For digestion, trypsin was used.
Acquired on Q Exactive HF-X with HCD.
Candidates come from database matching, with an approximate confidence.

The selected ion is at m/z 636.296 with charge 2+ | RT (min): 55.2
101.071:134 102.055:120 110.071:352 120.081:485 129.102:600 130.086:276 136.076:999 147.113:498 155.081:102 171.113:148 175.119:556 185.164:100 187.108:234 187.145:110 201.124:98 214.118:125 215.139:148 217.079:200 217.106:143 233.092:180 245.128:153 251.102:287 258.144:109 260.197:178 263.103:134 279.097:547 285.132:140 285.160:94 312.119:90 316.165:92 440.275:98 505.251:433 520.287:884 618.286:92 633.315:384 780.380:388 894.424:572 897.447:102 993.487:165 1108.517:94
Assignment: YDVNFQGC[+57.0215]IR
Assignment confidence: firm, 99%
Elemental formula: C55H82N16O17S
Explained intensity: 49%
Cleavages seen: 7 of 9
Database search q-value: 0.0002
Measured neutral mass: 1270.577 Da
Order not fixed by the main ion series: G7-I9
Fragment assignments: 175.119 is y1 | 505.251 is y4 | 633.315 is y5 | 780.380 is y6 | 894.424 is y7 | 993.487 is y8 | 1108.517 is y9 | 279.097 is b2 | 251.102 is a2 | 214.118 is int(VN) | 101.071 is immonium Q | 120.081 is immonium F | 136.076 is immonium Y